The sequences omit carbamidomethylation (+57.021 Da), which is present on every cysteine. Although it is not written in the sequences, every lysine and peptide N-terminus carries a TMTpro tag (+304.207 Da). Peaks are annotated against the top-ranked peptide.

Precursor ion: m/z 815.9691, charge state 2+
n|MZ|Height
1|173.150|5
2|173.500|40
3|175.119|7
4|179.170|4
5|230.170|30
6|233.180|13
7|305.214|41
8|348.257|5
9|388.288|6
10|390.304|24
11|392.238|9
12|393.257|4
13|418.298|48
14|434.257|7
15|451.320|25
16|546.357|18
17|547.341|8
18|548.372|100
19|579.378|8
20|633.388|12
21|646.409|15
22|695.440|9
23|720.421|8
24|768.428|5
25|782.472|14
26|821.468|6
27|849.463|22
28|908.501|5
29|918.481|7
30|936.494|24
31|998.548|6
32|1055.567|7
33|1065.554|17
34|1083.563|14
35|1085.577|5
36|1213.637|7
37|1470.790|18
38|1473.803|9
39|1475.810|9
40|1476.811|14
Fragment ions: [(305.214, "intact tag"), (390.304, "a1"), (418.298, "b1"), (451.320, "y1"), (546.357, "b2"), (548.372, "y2"), (633.388, "b3"), (695.440, "y3"), (720.421, "b4"), (782.472, "y4"), (821.468, "a5"), (849.463, "b5"), (908.501, "a6"), (918.481, "b6-H2O"), (936.494, "b6"), (998.548, "y6"), (1055.567, "a7"), (1065.554, "b7-H2O"), (1083.563, "b7"), (1085.577, "y7"), (1213.637, "y8")]
Call: IQSSESFPK (confident, 99%)
Elemental formula: C61[13C]14H121N13[15N]4O22
Calculated monoisotopic mass: 1629.9223 Da
Precursor error: +0.8 ppm
Backbone bonds with an ion: 8 of 8
From protein: Triple functional domain protein (Trio, F1M0Z1)
Organism: Rattus norvegicus
Measured neutral mass: 1629.924 Da
Residues the ladder does not order: none

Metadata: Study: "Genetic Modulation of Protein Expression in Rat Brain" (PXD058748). Organism(s): Rattus norvegicus. Sample conditions: material: whole brain. Peptides were generated by digestion with trypsin. Spectra were recorded on Orbitrap Fusion using HCD fragmentation.